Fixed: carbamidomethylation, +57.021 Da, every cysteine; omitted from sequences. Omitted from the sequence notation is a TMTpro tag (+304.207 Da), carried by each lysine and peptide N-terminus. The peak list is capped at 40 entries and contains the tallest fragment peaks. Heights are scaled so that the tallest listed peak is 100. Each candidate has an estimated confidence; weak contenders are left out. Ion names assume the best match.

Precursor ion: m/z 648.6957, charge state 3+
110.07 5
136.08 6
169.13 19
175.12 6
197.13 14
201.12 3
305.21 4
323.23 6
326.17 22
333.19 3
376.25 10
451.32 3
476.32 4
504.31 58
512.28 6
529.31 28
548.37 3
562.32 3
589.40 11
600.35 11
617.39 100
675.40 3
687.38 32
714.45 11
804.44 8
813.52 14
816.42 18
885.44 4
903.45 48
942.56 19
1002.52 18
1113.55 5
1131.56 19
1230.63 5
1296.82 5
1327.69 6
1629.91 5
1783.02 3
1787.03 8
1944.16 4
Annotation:
y1 175.12
y3 333.19
y5 529.31
y6 600.35
y7 687.38
y8 816.42
y9 903.45
y10 1002.52
y11 1131.56
y12 1230.63
y13 1327.69
b1 376.25
b2 504.31
b3 617.39
b4 714.45
b5 813.52
b6 942.56
y5-NH3 512.28
y9-H2O 885.44
y11-H2O 1113.55
a2 476.32
a3 589.40
PV-CO internal 169.13
PV internal 197.13
PVE internal 326.17
intact tag 305.21
First choice: AQIPVEVSESAPVGTR (confidence 99%)
Modified residues: only the fixed ones | Molecular formula: C78[13C]7H143N21[15N]2O28 | Theoretical neutral mass: 1943.0648 Da | Error: +0.2 ppm | Share of listed intensity explained: 88% | Backbone bonds with an ion: 13 of 15 | Measured neutral mass: 1943.065 Da

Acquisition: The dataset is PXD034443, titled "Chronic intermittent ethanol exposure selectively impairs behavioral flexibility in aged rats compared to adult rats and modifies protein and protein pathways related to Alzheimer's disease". The sample comes from Rattus norvegicus. The sample: material: hippocampus; time: aged (70 weeks old at start); tmt mix: ethanol gavage and water gavage rats; fraction: 19. enzyme=trypsin. Instrument of acquisition: Q Exactive HF.